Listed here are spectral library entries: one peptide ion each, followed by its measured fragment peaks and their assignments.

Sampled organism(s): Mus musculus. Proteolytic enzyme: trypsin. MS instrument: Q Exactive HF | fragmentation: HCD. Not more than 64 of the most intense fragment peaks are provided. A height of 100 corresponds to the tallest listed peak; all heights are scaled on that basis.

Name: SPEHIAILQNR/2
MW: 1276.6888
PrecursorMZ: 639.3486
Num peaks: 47
120.081 10
129.102 37
130.086 6
136.075 23
141.101 5
143.013 3
147.113 16
156.076 5
157.096 21 a2
159.076 7
175.118 38 y1
185.092 17 b2
209.101 5
221.101 7
223.154 21 HI-CO internal
223.672 9
227.283 4
244.127 19
249.096 9 EH-H2O internal
251.150 24 HI internal
267.107 20 EH internal
272.134 6 y2-NH3
296.124 4 b3-H2O
418.491 5
423.196 17 a4
451.190 27 b4
456.291 9
482.785 16 y8++
530.297 15 y4
536.280 5 a5
564.280 5 b5
576.305 5
622.337 8
635.306 6 b6
643.386 19 y5
663.341 17
693.359 4
697.397 4 y6-NH3
714.424 100 y6
762.408 6
827.501 42 y7
830.428 5
945.404 4
953.284 4
964.565 19 y8
966.569 5
1093.608 9 y9
Conf.: secure

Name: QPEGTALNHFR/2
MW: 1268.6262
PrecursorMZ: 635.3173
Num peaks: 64
120.081 6 imm. F
129.102 11
130.086 4
136.075 6
147.112 9
157.133 5
158.092 4 y1-NH3
159.076 4 GT internal
169.060 5 EG-H2O internal
175.118 37 y1
180.112 19
181.097 24
183.149 12
187.071 6 EG internal
187.143 6
198.123 4 a2
199.107 4
208.107 61 b2-H2O
209.091 27 b2-NH3
212.102 4
226.118 11 b2
242.113 5
252.096 7
258.144 4
270.108 10 EGT-H2O internal
288.117 4 EGT internal
305.160 5 y2-NH3
322.186 21 y2
327.164 4 a3
337.149 5 b3-H2O
338.133 13 b3-NH3
379.208 5 y6++
421.258 8
423.221 7
442.218 6 y3-NH3
450.196 5
458.241 6 y8++
459.244 20 y3
478.192 29
496.201 10 b5-NH3
513.759 4 y9-H2O++
529.773 4
539.239 6
549.227 10
556.258 7 y4-NH3
571.289 4 y10++
573.286 38 y4
609.287 4
617.309 6
617.799 16
626.313 100 prec-H2O++
669.341 4 y5-NH3
686.371 31 y5
731.374 6
740.377 4 y6-NH3
757.408 43 y6
793.376 8 b8-H2O
833.419 7
858.453 14 y7
915.477 26 y8
930.442 3 b9-H2O
1026.500 12 y9-H2O
1044.518 47 y9
1058.534 5
Conf.: secure

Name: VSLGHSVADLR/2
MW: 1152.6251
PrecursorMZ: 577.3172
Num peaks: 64
120.081 6
129.102 13
130.086 4
136.075 5
141.102 3
147.112 6
156.113 3
158.092 6 y1-NH3
159.112 8 a2
164.117 5
167.093 6 GH-CO internal
169.097 3 b2-H2O
173.128 6 SL-CO internal
175.118 27 y1
178.061 3
186.123 3
187.107 12 b2
195.089 12 GH internal
201.123 4 SL internal
212.103 3
222.513 3
225.098 5 HS internal
264.110 2 GHS-H2O internal
271.174 8 y2-NH3
282.119 2 GHS internal
282.181 2 b3-H2O
288.202 100 y2
290.114 4
308.171 3 LGH internal
355.068 3
367.209 2
390.208 4 y7-H2O++
395.200 5 SLGH internal
399.217 9 y7++
410.206 3
418.722 3 y8-H2O++
427.727 6 y8++
466.276 8 a5
474.267 6 y4
484.268 3 y9++
492.223 3
494.271 4 b5
510.225 5
511.321 3
527.786 7 y10++
532.215 2
543.324 7
563.294 4 b6-H2O
567.251 3
573.334 9 y5
581.301 4 b6
660.365 36 y6
662.348 3
678.393 2
680.346 3
705.431 3
758.455 2
767.367 4
797.422 9 y7
854.444 21 y8
866.436 6 b9
873.487 3
967.524 5 y9
1054.558 2 y10
Conf.: secure

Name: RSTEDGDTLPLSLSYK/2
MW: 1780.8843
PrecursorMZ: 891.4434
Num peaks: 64
120.081 5
129.102 59 y1-H2O
130.086 25 y1-NH3
136.075 47 imm. Y
138.054 7
147.112 55 y1
175.118 8
183.148 17 LP-CO internal
197.128 4
199.070 4
201.122 6 LS internal
211.143 22 LP internal
216.095 8
223.105 8
239.138 6
244.090 34
244.164 22
245.127 5
262.149 22
270.143 5
280.164 35 PLS-H2O internal
298.174 25 PLS internal
304.977 16
310.174 50 y2
325.188 4
357.176 7
397.206 62 y3
465.207 14
474.228 6 b4
482.219 8
483.227 14
493.203 5
510.294 8 y4
568.343 4
572.227 5 b5-NH3
589.253 46 b5
597.320 25 y5
664.288 4
713.325 4
761.299 35 b7
807.457 36 y7
844.342 5 b8-H2O
862.342 24 b8
874.447 5
882.935 7 prec-NH3++
908.410 5
947.440 30 a9
958.509 5
975.433 100 b9
1157.575 16 a11
1185.587 23 b11
1186.570 4
1193.629 14 y11
1254.583 18 b12-H2O
1272.596 16 b12
1291.749 7
1357.681 20 a13
1385.688 16 b13
1425.644 7
1454.705 8 b14-H2O
1472.722 17 b14
1489.756 7
1607.784 5 y15-H2O
1635.837 5
Conf.: secure

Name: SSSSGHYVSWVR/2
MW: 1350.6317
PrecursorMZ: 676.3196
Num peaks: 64
120.081 4
129.065 8
129.102 20
130.065 4
136.076 8 imm. Y
141.101 5
147.076 22 a2
147.112 5
151.761 4
152.081 4
157.060 18 b2-H2O
158.092 8 y1-NH3
159.091 5 imm. W
169.096 5
173.128 58
175.071 20 b2
175.119 66 y1
195.087 17 GH internal
201.123 15
223.512 7
244.092 16 b3-H2O
255.144 6
257.156 5 y2-NH3
273.133 5
274.187 6 y2
282.118 7 SGH internal
301.124 4
369.150 4 SSGH internal
401.221 7
456.290 17
459.886 4
460.265 7 y3
473.749 25 y7++
478.155 5
502.255 5 y8++
515.218 20 a6
525.202 7 b6-H2O
543.212 19 b6
545.779 5 y9++
547.297 45 y4
578.812 5
579.310 7
589.292 17 y10++
618.360 5
631.388 4
632.803 6 y11++
635.834 7
636.325 14
638.289 4
644.841 15
646.366 61 y5
653.840 4
702.381 4
706.286 6 b7
777.483 4
809.427 100 y6
812.518 5
911.488 5
946.484 21 y7
1003.508 24 y8
1022.490 6
1090.527 17 y9
1150.554 8
1177.571 19 y10
Conf.: secure

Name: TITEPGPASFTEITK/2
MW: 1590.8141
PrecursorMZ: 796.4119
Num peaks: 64
120.081 13 imm. F
127.086 5 PG-CO internal
129.102 55 y1-H2O
130.086 27 y1-NH3
136.076 13
143.117 6
147.112 43 y1
155.081 11 PG internal
157.133 5
159.091 6
175.119 8
185.092 6
187.144 100 a2
203.102 11 TE-CO internal
213.087 12 TE-H2O internal
215.138 50 b2
229.118 3
231.095 20 TE internal
242.150 5
242.185 6
248.160 9 y2
260.197 20
284.196 6
288.117 5
298.175 26 b3-H2O
304.982 8
316.186 17 b3
323.172 9 PGPA internal
331.233 13
399.222 6
427.217 8 b4-H2O
430.303 5
445.229 5 b4
497.264 12 y9++
515.732 9
539.261 5
559.260 13
574.301 20 y11++
591.340 5
738.400 8 y6
769.354 6
787.362 15
802.346 13
825.429 14 y7
896.469 5 y8
900.439 11
915.427 6
993.521 17 y9
1001.499 5 b10
1008.454 3
1030.455 45
1050.547 19 y10
1062.473 6
1147.593 73 y11
1161.500 27
1232.571 8
1260.569 8
1303.609 10
1304.594 5
1331.598 18
1377.681 9 y13
1416.691 5
1444.685 3
1445.698 5 b14
Conf.: secure